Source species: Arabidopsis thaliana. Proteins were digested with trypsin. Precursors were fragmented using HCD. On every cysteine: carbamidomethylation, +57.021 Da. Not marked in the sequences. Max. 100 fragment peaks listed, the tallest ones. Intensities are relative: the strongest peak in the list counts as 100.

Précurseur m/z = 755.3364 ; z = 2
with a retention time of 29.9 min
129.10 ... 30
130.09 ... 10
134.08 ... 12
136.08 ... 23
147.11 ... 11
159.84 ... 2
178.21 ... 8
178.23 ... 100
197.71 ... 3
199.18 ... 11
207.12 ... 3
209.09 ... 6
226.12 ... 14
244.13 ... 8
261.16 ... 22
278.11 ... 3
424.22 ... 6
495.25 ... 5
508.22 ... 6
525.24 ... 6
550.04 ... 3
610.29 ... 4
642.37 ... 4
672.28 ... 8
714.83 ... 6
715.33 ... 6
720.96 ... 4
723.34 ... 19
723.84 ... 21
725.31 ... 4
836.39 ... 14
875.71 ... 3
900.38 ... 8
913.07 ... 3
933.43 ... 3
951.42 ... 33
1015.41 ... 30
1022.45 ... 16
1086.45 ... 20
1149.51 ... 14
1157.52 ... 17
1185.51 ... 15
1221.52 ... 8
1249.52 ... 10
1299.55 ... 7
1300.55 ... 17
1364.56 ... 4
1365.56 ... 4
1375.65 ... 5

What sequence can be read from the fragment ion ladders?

The precursor ion at m/z 755.3364 carries charge 2+, so its neutral mass is 1508.658 Da.

The y ions, taken from the C-terminus, build up from water plus a proton (19.018):
y1 147.11: +128.09 = K
y2 261.16: +114.05 = N
y3 424.22: +163.06 = Y
y4 495.25: +71.03 = A
y5 610.29: +115.04 = D
y6 725.31: +115.02 = D
Step from the last y ion to MH+: 784.36 = an unread stretch

Reading from the N-terminal end, the b series starts at a proton (1.007):
b 525.24: +524.23 = an unread stretch
b 672.28: +147.04 = M(+15.99)
b 900.38: +228.10 = a gap that may be D + L/I, or E + V, or M + P, or N + N (this step gives no order)
b 1015.41: +115.03 = D
b 1086.45: +71.04 = A
b 1249.52: +163.07 = Y
From the end of the b ladder to the whole peptide (MH+, less water): 242.13 = a gap that may be E + L/I, or K + N (this step gives no order)

Across the two ladders, b 672.28 to the complement of y 725.31: 113.08 = L/I

These steps get as far as <gap 524.23>M(ox)LDDAYNK, leaving the gaps open. Mass does not tell L from I, so L stands for either.

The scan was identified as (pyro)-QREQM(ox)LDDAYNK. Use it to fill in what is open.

(pyro)-QREQ weighs 524.234, for the gap of 524.23.
Its calculated mass is 1508.657 Da, and the precursor gives 1508.658.

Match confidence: almost certain
Annotation:
129.10 → y1-H2O
130.09 → y1-NH3
136.08 → immonium Y
147.11 → y1
244.13 → y2-NH3
261.16 → y2
424.22 → y3
495.25 → y4
508.22 → b8 2+
525.24 → b4
610.29 → y5
672.28 → b5
723.34 → precursor-CH4SO 2+
723.84 → precursor-CH4SO 2+ 13C
725.31 → y6
836.39 → b7-CH4SO
900.38 → b7
951.42 → b8-CH4SO
1015.41 → b8
1022.45 → b9-CH4SO
1086.45 → b9
1185.51 → b10-CH4SO
1221.52 → a10
1249.52 → b10
1299.55 → b11-CH4SO